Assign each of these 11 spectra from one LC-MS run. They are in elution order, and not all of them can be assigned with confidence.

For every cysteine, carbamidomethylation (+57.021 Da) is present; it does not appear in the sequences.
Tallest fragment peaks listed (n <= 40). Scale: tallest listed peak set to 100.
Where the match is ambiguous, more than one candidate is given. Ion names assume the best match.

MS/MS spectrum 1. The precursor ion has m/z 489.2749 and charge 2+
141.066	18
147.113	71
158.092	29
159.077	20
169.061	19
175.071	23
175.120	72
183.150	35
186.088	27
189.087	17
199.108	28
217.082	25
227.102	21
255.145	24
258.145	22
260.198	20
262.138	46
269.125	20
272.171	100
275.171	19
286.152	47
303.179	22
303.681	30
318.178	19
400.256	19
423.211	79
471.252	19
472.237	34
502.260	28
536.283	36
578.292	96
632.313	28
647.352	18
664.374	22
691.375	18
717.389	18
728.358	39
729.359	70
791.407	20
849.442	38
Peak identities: 147.113 (y1); 199.108 (b2-NH3); 318.178 (y3); 400.256 (b4); 578.292 (y5); 691.375 (y6); 717.389 (b7); 849.442 (y8)
Proposed sequence: KSAIPYGNK 99%
Mods: none
Elemental formula: C44H72N12O13
Calculated mass: 976.5342 Da
Error: +1.1 ppm
Order not shown by the fragments: S2-A3, P5-Y6

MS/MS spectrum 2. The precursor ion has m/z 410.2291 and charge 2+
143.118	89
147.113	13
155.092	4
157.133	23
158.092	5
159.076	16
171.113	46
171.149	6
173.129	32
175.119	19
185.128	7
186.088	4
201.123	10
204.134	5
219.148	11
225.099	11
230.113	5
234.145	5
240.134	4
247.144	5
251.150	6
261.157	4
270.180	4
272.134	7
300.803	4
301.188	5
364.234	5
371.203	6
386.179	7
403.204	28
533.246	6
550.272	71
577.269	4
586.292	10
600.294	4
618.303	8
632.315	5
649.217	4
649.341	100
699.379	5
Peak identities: 143.118 (a2); 158.092 (y1-NH3); 171.113 (b2); 175.119 (y1); 219.148 (int. VF-CO); 247.144 (int. VF); 270.180 (b3); 272.134 (y2-NH3); 386.179 (y3-NH3); 403.204 (y3); 533.246 (y4-NH3); 550.272 (y4); 632.315 (y5-NH3); 649.341 (y5)
Proposed sequence: AVVFNNR 95%
Mods: none
Elemental formula: C36H58N12O10
Calculated mass: 818.4399 Da
Error: +4.6 ppm
Order not shown by the fragments: A1-V2

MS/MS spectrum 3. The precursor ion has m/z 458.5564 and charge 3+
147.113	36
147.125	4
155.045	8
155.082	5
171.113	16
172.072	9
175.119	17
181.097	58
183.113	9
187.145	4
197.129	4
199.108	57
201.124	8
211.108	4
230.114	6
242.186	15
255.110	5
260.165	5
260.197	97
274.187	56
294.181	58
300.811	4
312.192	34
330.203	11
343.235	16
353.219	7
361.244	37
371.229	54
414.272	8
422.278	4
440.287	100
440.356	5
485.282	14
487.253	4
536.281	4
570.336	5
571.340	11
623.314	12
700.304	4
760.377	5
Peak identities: 155.045 (b2-NH3); 172.072 (b2); 175.119 (y1); 255.110 (b3-H2O); 274.187 (y2); 487.253 (y9^2); 536.281 (y4); 623.314 (y5); 760.377 (y6)
Proposed sequence: GNTQAAAHSFDVR 90%
Mods: none
Elemental formula: C57H88N20O20
Calculated mass: 1372.6484 Da
Error: -0.7 ppm
Order not shown by the fragments: G1-N2, T3-Q4, F10-D11

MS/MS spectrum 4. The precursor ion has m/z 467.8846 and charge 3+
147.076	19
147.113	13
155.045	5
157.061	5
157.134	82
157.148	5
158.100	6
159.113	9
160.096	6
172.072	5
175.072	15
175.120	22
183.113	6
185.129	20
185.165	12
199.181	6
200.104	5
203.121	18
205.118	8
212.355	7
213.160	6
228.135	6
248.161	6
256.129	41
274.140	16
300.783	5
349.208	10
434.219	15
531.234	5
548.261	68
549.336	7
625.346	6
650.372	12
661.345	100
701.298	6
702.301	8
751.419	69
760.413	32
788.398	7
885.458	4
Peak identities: 155.045 (b2-NH3); 172.072 (b2); 175.120 (y1); 625.346 (y5); 885.458 (y7)
Proposed sequence: GNEDTPYEAIHR 90%
Mods: none
Elemental formula: C59H88N18O22
Calculated mass: 1400.6321 Da
Error: -0.1 ppm
Order not shown by the fragments: G1-N2, E3-T5, P6-Y7, E8-H11

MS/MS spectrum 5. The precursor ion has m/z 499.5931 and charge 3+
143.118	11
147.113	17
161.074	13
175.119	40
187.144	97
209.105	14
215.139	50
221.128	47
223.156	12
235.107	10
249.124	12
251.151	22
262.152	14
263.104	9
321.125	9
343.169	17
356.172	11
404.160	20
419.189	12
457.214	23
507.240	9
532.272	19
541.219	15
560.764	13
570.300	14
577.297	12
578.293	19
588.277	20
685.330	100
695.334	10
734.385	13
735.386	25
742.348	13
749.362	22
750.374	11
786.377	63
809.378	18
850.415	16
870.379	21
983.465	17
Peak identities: 147.113 (y1); 457.214 (b4); 570.300 (b5); 578.293 (y9^2)
Proposed sequence: GRQDLCQLEHIK 90%
Mods: only the fixed ones
Elemental formula: C62H105N21O20S
Calculated mass: 1495.7565 Da
Error: +0.6 ppm
Order not shown by the fragments: G1-Q3, C6-I11

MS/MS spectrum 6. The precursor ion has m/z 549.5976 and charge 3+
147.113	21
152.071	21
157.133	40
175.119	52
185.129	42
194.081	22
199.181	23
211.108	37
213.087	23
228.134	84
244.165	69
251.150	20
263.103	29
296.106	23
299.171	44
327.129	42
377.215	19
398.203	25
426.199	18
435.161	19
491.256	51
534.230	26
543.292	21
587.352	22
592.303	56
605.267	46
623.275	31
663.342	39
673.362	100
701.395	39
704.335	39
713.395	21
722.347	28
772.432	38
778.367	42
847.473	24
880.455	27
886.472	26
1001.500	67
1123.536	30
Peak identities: 175.119 (y1); 377.215 (y3); 435.161 (b4-H2O); 491.256 (y4); 534.230 (b5-H2O); 592.303 (y5); 605.267 (b6-H2O); 623.275 (b6); 663.342 (y6); 704.335 (b7-H2O); 722.347 (b7); 778.367 (y7)
Proposed sequence: EEGHVAVFDATNTTR 99%
Mods: none
Elemental formula: C69H107N21O26
Calculated mass: 1645.7696 Da
Error: +0.8 ppm
Order not shown by the fragments: E1-A6

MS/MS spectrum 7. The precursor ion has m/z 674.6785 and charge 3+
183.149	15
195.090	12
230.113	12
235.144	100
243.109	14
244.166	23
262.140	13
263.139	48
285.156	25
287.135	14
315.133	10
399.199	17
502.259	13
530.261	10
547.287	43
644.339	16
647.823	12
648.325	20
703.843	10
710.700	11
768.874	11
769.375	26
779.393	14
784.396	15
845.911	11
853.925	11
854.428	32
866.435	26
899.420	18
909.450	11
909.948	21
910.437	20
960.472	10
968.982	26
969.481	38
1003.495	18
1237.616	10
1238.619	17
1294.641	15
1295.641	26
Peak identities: 502.259 (y9^2); 779.393 (y7); 866.435 (y8); 1003.495 (y9)
Proposed sequence: NVHINDNVLHSAFEVGTR 60%

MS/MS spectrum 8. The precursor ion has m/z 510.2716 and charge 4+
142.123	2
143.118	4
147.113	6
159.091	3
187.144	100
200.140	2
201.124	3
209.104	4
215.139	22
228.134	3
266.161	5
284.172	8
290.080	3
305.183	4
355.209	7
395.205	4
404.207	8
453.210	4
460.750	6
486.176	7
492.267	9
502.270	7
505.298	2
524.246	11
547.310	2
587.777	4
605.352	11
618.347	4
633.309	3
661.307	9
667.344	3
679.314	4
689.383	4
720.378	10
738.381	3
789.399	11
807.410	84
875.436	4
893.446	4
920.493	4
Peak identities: 147.113 (y1); 201.124 (a2); 305.183 (y3); 505.298 (y5); 587.777 (b9^2); 661.307 (b10^2)
Proposed sequence: DIRPEYREDFVLTVTGK 90%
Mods: none
Elemental formula: C91H144N24O29
Calculated mass: 2037.0531 Da
Error: +2.1 ppm
Order not shown by the fragments: D1-D9, V11-L12, T13-V14, T15-G16

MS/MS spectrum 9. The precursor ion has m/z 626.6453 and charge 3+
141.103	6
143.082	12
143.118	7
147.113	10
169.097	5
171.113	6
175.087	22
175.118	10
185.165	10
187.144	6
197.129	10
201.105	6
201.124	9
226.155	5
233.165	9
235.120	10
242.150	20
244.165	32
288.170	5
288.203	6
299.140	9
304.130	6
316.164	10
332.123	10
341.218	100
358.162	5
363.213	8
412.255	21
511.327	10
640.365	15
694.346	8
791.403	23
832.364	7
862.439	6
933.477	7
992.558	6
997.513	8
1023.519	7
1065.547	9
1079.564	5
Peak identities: 175.118 (y1); 694.346 (y6); 791.403 (y7); 832.364 (b9); 862.439 (y8); 933.477 (y9)
Proposed sequence: NSNTMAAAALAAPSLGFDR 90%
Mods: none
Elemental formula: C79H128N24O27S
Calculated mass: 1876.9101 Da
Error: +2.1 ppm
Order not shown by the fragments: N1-A9, S14-D18

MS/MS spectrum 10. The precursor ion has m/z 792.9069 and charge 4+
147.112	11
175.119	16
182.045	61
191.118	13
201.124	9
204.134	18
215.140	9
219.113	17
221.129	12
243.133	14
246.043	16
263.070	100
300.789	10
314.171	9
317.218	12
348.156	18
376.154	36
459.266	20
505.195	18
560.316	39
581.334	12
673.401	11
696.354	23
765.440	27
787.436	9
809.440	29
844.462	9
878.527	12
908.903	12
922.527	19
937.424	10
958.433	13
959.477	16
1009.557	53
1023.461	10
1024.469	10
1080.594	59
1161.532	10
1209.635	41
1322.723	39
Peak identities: 175.119 (y1); 459.266 (y4); 560.316 (y5); 673.401 (y6); 765.440 (b7); 787.436 (y7); 844.462 (y8); 878.527 (b8); 959.477 (y9)
Proposed sequence: VGRPNLQLQMDIFHWQVM(+15.99)DGNLTGNIR 65%; VGRPNLQLQM(+15.99)DIFHWQVMDGNLTGNIR 25%
Positional isomers that this scan does not fully resolve.

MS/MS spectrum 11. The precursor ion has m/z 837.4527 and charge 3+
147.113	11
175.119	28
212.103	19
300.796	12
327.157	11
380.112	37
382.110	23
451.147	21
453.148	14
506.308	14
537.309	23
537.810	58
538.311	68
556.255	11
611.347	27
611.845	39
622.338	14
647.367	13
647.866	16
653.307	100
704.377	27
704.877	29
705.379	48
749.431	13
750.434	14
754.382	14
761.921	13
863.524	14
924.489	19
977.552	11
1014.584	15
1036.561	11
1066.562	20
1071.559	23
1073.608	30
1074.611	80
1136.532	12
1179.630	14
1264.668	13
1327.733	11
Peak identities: 147.113 (y1); 754.382 (y6); 924.489 (y8); 1066.562 (b9); 1071.559 (y9); 1179.630 (b10)
Proposed sequence: LSQLKDFSFLFLFGIHDQVQK 90%
Mods: none
Elemental formula: C120H180N28O31
Calculated mass: 2509.3369 Da
Error: -0.3 ppm
Order not shown by the fragments: L1-F9, F11-L12, G14-I15, H16-Q20

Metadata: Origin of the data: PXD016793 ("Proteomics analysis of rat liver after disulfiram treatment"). The origin of the sample is Rattus norvegicus. Conditions of this sample: strain: Sprague-Dawley; material: liver; treatment: disulfiram; dose: 100 mg/kg body weight; medium: standard diet; time: 12 weeks. Cleaved with trypsin. Mass spectrometer Q Exactive, fragmentation HCD.